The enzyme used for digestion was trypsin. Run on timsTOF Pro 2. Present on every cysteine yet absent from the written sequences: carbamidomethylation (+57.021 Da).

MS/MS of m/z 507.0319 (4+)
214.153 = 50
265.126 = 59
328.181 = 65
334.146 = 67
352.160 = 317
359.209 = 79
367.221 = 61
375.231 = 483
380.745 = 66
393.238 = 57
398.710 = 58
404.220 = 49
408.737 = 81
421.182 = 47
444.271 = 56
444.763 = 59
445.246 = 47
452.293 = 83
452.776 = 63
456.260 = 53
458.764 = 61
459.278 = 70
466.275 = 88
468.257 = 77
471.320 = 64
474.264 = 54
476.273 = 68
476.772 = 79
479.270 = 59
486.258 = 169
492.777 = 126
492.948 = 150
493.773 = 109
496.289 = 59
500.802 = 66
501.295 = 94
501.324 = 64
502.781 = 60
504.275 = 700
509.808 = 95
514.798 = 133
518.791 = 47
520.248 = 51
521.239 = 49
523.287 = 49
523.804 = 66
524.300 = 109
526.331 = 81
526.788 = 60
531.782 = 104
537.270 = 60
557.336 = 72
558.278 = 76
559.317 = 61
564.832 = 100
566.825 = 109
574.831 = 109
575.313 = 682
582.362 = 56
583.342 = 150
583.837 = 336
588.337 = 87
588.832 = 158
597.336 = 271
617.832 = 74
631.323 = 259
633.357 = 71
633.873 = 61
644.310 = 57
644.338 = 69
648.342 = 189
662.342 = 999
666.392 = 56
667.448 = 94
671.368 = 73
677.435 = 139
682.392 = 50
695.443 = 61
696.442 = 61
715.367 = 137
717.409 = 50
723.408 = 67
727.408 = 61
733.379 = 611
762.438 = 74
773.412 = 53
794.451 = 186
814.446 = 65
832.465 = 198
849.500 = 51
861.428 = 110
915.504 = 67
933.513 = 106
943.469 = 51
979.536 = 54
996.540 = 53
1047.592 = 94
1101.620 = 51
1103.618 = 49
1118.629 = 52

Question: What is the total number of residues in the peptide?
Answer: 19 residues in total.

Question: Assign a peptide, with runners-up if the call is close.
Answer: DVHPAKIATIFVASAETVR, 0.99

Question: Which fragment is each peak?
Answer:
b3-H2O+: 334.146
b3+: 352.160
y3+: 375.231
y4-H2O+: 486.258
prec-NH3++++: 502.781
y4+: 504.275
b10-H2O++: 514.798
b5+: 520.248
b10++: 523.804
y5-NH3+: 558.278
y5+: 575.313
PAKIAT internal: 582.362
b11-H2O++: 588.337
b11-NH3++: 588.832
b11++: 597.336
b6-NH3+: 631.323
y6-H2O+: 644.338
b6+: 648.342
y6+: 662.342
b13++: 682.392
y7-H2O+: 715.367
y7+: 733.379
b8-H2O+: 814.446
b8+: 832.465
b9-H2O+: 915.504
b9+: 933.513